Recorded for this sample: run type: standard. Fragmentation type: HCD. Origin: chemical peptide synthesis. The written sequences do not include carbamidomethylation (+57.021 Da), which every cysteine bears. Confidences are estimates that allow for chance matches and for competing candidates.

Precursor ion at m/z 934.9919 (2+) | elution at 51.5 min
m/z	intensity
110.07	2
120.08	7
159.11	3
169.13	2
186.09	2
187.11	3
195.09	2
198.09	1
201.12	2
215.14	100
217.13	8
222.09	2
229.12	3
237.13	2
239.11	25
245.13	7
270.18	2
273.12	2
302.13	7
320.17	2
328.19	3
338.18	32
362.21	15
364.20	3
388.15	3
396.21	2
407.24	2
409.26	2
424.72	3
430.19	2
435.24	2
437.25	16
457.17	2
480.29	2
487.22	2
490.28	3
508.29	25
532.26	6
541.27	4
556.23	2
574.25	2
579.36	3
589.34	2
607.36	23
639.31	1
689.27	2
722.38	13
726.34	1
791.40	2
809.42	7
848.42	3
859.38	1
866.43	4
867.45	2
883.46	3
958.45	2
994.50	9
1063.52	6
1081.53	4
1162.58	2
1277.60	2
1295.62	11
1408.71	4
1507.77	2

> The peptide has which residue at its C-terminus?
Valine [V].

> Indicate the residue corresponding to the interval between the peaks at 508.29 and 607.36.
Delta = 99.07; match: valine (V) (residue mass 99.07).

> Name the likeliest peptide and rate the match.
  THVVAVDSGQSVDLVFPV (high, 99%)

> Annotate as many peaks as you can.
215.14 is y_2 | 362.21 is y_3 | 239.11 is b_2 | 338.18 is b_3 | 437.25 is b_4 | 508.29 is b_5 | 607.36 is b_6 | 722.38 is b_7 | 809.42 is b_8 | 866.43 is b_9 | 994.50 is b_10 | 1081.53 is b_11 | 541.27 is b_11++ | 1295.62 is b_13 | 1408.71 is b_14 | 1507.77 is b_15 | 320.17 is b_3-H2O | 490.28 is b_5-H2O | 589.34 is b_6-H2O | 791.40 is b_8-H2O | 848.42 is b_9-H2O | 424.72 is b_9-H2O++ | 1063.52 is b_11-H2O | 532.26 is b_11-H2O++ | 1162.58 is b_12-H2O | 639.31 is b_13-H2O++ | 867.45 is b_17-H2O++ | 409.26 is a_4 | 480.29 is a_5 | 579.36 is a_6 | 159.11 is internal SV-CO | 186.09 is internal GQ | 187.11 is internal SV | 201.12 is internal DL-CO | 217.13 is internal FP-CO | 229.12 is internal DL | 237.13 is internal HV | 245.13 is internal FP | 270.18 is internal VVA | 273.12 is internal SGQ | 302.13 is internal VDS | 328.19 is internal VDL | 388.15 is internal DSGQ | 407.24 is internal HVVA | 430.19 is internal QSVD | 110.07 is imm(H) | 120.08 is imm(F)

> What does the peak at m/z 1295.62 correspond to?
The peak at m/z 1295.62 is assigned to b_13, which represents the first 13 residues (THVVAVDSGQSVD), charge 1+.

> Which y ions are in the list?
y2 and y3.

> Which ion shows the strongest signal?
m/z 215.14 corresponds to y_2, i.e. the last 2 residues (PV), charge 1+.

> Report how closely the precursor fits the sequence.
Referenced to the computed m/z of 934.9913, the error is +0.7 ppm.